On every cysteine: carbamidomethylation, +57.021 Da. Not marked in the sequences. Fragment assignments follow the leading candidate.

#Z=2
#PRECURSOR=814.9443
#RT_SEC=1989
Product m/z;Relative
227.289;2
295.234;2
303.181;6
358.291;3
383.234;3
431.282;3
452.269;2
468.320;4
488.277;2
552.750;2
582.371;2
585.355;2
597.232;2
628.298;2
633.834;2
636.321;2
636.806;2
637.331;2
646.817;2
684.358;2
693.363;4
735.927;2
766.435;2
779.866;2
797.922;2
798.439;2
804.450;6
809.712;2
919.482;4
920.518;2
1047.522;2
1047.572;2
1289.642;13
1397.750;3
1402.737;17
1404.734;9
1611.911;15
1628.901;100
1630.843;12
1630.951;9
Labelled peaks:
y3 +AGR 303.18
y4 +K 431.28
y7 +EMI 804.45
y8 +D 919.48
y9 +Q 1047.52
y11 +QN 1289.64
y12 +I 1402.74
b4 468.32
b5 +N 582.37
b12 1397.75
y11-H2O^2+ 636.32
y11-NH3^2+ 636.81
y12-NH3^2+ 693.36
prec 1628.90
Sequence: LLIQNQDEMIKAGR (prob. 85%); LLIQNQDEMLKAGR (prob. 15%)
PTMs: none; Calculated mass: 1627.8716 Da; Precursor error: +1.5 ppm; Explained intensity: 66%; Neutral mass: 1627.874 Da

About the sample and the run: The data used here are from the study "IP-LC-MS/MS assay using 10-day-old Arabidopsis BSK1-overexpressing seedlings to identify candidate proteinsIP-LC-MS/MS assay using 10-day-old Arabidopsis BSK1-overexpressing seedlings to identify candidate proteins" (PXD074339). The sample analysed here came from Arabidopsis thaliana. Sample details: material: seedlings; time: 10 days; extract: anti-GFP immunoprecipitation. Proteins were subjected to digestion with trypsin. Instrument: timsTOF Pro (fragmentation by CID).